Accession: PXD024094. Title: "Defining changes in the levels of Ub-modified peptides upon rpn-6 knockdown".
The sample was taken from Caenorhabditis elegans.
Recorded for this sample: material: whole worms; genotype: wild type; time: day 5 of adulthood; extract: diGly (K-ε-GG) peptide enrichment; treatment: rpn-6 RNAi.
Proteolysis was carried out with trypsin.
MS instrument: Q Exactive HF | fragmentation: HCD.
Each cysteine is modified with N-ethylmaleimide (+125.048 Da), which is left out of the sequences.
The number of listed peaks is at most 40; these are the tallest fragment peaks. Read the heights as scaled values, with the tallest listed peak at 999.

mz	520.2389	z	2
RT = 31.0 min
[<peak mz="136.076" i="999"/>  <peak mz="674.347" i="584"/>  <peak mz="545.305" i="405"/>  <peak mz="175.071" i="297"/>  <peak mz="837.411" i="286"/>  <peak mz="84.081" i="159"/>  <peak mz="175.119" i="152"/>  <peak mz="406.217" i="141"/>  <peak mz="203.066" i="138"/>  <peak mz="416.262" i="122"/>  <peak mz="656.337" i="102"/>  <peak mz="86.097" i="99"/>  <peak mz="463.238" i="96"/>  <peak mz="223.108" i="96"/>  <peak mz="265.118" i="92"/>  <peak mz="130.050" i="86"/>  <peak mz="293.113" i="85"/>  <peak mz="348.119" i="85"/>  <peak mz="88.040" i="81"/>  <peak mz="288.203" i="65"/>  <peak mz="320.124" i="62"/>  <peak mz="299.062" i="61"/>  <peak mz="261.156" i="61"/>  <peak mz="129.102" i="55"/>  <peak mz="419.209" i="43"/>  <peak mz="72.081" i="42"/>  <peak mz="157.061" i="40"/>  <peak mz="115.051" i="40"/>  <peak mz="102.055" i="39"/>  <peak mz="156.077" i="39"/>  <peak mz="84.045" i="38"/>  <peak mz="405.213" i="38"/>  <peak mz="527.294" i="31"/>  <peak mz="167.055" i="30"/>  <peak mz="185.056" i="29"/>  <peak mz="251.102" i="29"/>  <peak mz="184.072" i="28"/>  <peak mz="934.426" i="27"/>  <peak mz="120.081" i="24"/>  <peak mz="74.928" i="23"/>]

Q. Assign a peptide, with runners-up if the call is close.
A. DSYEEQIR (prob. 99%)

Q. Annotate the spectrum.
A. 84.045 (immonium E-H2O), 86.097 (immonium L/I), 88.040 (a1), 102.055 (immonium E), 136.076 (immonium Y), 175.071 (a2), 175.119 (y1), 185.056 (b2-H2O), 203.066 (b2), 223.108 (SY-CO internal), 251.102 (SY internal), 265.118 (YE-CO internal), 288.203 (y2), 293.113 (YE internal), 348.119 (b3-H2O), 416.262 (y3), 419.209 (y6++), 527.294 (y4-H2O), 545.305 (y4), 656.337 (y5-H2O), 674.347 (y5), 837.411 (y6)

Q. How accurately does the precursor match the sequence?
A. The calculated value is m/z 520.2382, and the resulting error is +1.4 ppm.

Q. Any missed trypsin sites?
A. Zero missed sites.

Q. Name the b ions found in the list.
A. b2.